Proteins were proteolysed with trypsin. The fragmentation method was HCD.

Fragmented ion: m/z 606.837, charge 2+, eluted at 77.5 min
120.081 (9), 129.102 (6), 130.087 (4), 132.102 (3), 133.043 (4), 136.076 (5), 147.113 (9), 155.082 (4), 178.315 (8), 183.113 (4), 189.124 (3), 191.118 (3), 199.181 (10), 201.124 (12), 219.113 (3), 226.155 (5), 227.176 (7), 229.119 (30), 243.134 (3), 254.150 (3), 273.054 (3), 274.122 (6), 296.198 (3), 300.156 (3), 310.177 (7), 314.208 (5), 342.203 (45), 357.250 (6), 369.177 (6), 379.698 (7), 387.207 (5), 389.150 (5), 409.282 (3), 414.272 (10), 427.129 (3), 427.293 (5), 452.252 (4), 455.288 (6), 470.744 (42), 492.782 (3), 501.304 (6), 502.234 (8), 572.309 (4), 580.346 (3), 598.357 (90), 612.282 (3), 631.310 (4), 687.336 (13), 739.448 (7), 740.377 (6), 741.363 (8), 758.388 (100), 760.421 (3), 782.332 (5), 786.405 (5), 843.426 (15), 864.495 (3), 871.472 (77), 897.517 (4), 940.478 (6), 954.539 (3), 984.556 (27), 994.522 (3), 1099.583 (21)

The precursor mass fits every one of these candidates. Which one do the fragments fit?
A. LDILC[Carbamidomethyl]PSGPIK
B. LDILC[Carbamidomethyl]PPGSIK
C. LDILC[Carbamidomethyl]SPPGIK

A

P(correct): 99%
Annotated peaks:
y1+: 147.113
y3+: 357.250
y4+: 414.272
y5+: 501.304
y6+: 598.357
y7+: 758.388
y7++: 379.698
y8+: 871.472
y9+: 984.556
y9++: 492.782
y10+: 1099.583
b2+: 229.119
b3+: 342.203
b4+: 455.288
y1-H2O+: 129.102
y1-NH3+: 130.087
y6-H2O+: 580.346
y7-H2O+: 740.377
y7-NH3+: 741.363
a2+: 201.124
a3+: 314.208
a4+: 427.293
GP internal: 155.082
IL-CO internal: 199.181
IL internal: 227.176
LC[Carbamidomethyl] internal: 274.122
ILC[Carbamidomethyl] internal: 387.207
PSGPI internal: 452.252
DILC[Carbamidomethyl] internal: 502.234
immonium C(cam): 133.043